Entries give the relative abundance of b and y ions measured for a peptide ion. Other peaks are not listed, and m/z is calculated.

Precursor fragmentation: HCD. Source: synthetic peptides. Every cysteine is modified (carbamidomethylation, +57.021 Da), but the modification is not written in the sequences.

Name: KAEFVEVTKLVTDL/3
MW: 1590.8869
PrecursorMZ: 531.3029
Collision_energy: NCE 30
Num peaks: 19
132.102 999 y1
200.139 100 b2
247.129 450 y2
329.182 80 b3
348.177 110 y3
476.250 350 b4
573.332 170 b10++
575.319 480 b5
622.866 120 b11++
673.390 80 b12++
688.424 60 y6
704.361 450 b6
730.903 569 b13++
789.472 230 y7
803.430 210 b7
888.540 100 y8
904.477 170 b8
1017.583 50 y9
1032.572 70 b9

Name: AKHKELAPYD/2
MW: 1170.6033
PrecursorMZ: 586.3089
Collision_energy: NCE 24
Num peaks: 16
134.045 40 y1
200.139 300 b2
297.108 80 y2
337.198 40 b3
394.161 999 y3
438.259 370 b8++
465.198 210 y4
465.293 50 b4
486.743 330 y8++
519.790 849 b9++
550.790 40 y9++
578.282 90 y5
707.420 160 b6
778.457 679 b7
835.420 130 y7
972.479 390 y8

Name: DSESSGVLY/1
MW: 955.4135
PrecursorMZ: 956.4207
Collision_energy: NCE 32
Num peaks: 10
182.081 97 y1
203.066 435 b2
295.165 677 y2
332.109 564 b3
394.234 16 y3
419.141 483 b4
506.173 129 b5
563.194 999 b6
662.263 564 b7
775.347 64 b8

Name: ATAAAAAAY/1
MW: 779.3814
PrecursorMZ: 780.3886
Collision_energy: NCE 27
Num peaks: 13
173.092 30 b2
182.081 30 y1
244.129 120 b3
253.118 80 y2
315.166 370 b4
324.155 20 y3
386.203 609 b5
395.193 50 y4
457.241 999 b6
466.230 60 y5
528.278 949 b7
537.267 30 y6
599.315 310 b8

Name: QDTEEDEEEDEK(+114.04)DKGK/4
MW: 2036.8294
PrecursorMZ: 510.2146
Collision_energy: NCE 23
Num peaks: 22
147.113 80 y1
204.134 20 y2
244.093 40 b2
332.229 30 y3
345.140 40 b3
397.854 60 y9+++
409.722 50 y6++
440.869 70 y10+++
447.256 20 y4
467.235 230 y7++
474.183 270 b4
479.211 170 y11+++
522.225 30 y12+++
531.757 709 y8++
596.278 999 y9++
598.922 40 y14+++
603.226 260 b5
660.799 549 y10++
718.313 460 y11++
782.834 90 y12++
847.295 110 b7
976.338 30 b8

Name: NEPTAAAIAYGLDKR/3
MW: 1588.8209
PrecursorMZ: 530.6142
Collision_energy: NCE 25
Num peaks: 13
175.119 10 y1
244.093 290 b2
303.214 80 y2
411.727 10 y7++
503.788 30 y9++
539.306 70 y10++
574.825 60 y11++
588.346 30 y5
625.349 80 y12++
673.875 999 y13++
751.410 30 y6
822.447 30 y7
935.531 20 y8

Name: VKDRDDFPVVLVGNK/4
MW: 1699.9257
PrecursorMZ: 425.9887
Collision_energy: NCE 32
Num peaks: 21
147.113 220 y1
209.126 40 y4++
228.171 10 b2
261.156 240 y2
265.668 50 y5++
318.177 959 y3
365.180 140 b6++
391.208 20 b10+++
417.246 999 y4
438.714 719 b7++
487.241 959 b8++
530.330 639 y5
536.775 539 b9++
586.309 100 b10++
614.326 10 b5
629.398 170 y6
729.353 190 b6
876.421 330 b7
973.474 30 b8
1072.542 140 b9
1171.611 30 b10

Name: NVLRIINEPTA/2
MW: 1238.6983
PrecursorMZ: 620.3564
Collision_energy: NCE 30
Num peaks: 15
191.103 150 y2
288.155 749 y3
327.203 20 b3
355.240 10 b6++
412.261 50 b7++
417.198 40 y4
476.782 80 b8++
483.304 80 b4
525.309 40 b9++
575.833 30 b10++
596.388 80 b5
709.472 220 b6
823.515 230 b7
913.510 20 y8
952.557 999 b8

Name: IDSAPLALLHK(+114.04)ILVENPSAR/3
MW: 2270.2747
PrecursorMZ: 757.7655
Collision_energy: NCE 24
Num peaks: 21
229.118 150 b2
316.150 50 b3
387.187 70 b4
430.241 50 y4
544.284 50 y5
673.326 90 y6
689.383 40 y11++
693.909 100 b12++
745.926 40 y12++
750.451 90 b13++
772.395 110 y7
799.985 60 b14++
802.468 50 y13++
837.986 60 y14++
885.479 170 y8
894.529 40 b9
921.528 30 b16++
943.055 999 y16++
978.573 110 y17++
1022.089 400 y18++
1079.603 160 y19++

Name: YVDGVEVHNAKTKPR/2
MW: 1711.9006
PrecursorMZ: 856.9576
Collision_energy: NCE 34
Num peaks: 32
175.119 90 y1
263.139 220 b2
272.172 350 y2
378.166 120 b3
400.267 150 y3
407.748 20 y7++
435.187 260 b4
476.278 300 y8++
501.314 250 y4
525.812 180 y9++
534.256 80 b5
590.333 230 y10++
629.409 210 y5
639.867 90 y11++
663.298 160 b6
668.378 749 y12++
700.446 280 y6
725.892 480 y13++
762.367 50 b7
775.426 160 y14++
814.489 599 y7
899.426 80 b8
951.548 999 y8
1013.469 60 b9
1050.617 420 y9
1084.506 50 b10
1179.659 629 y10
1212.601 20 b11
1278.728 60 y11
1335.749 110 y12
1441.743 30 b13
1450.776 260 y13

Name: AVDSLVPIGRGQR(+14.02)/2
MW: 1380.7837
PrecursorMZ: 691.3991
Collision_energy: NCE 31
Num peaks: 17
171.113 30 b2
189.135 100 y1
286.140 40 b3
373.172 90 b4
399.241 140 y7++
448.775 40 y8++
486.256 130 b5
505.317 10 y9++
548.833 999 y10++
585.324 40 b6
587.337 10 y5
606.346 50 y11++
797.474 210 y7
896.542 30 y8
1008.584 10 b10
1193.664 60 b12
1211.686 30 y11

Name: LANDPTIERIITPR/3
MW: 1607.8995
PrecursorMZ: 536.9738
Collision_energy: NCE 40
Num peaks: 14
175.119 110 y1
185.128 110 b2
272.172 60 y2
299.171 20 b3
373.219 30 y3
378.248 70 y6++
442.769 20 y7++
486.303 30 y4
499.311 30 y8++
549.835 60 y9++
598.362 999 y10++
655.875 30 y11++
712.896 80 y12++
748.415 90 y13++

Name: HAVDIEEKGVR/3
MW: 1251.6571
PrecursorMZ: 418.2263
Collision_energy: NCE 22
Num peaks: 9
209.103 166 b2
294.677 333 y5++
331.209 333 y3
415.740 999 y7++
423.199 500 b4
522.788 500 y9++
536.283 166 b5
558.306 500 y10++
665.325 333 b6

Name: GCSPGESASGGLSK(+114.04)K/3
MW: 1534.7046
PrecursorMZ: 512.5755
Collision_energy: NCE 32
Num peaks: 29
147.113 80 y1
218.059 430 b2
238.645 10 y3++
295.187 80 y4++
305.091 140 b3
323.698 70 y5++
352.208 60 y6++
389.251 170 y2
395.725 110 y7++
431.243 20 y8++
459.166 30 b5
474.759 30 y9++
476.283 619 y3
539.280 40 y10++
567.791 50 y11++
588.208 50 b6
589.367 200 y4
616.318 999 y12++
646.388 350 y5
659.833 549 y13++
675.240 90 b7
703.410 599 y6
746.277 60 b8
790.442 669 y7
861.479 200 y8
947.352 20 b11
948.511 300 y9
1077.553 80 y10
1134.575 210 y11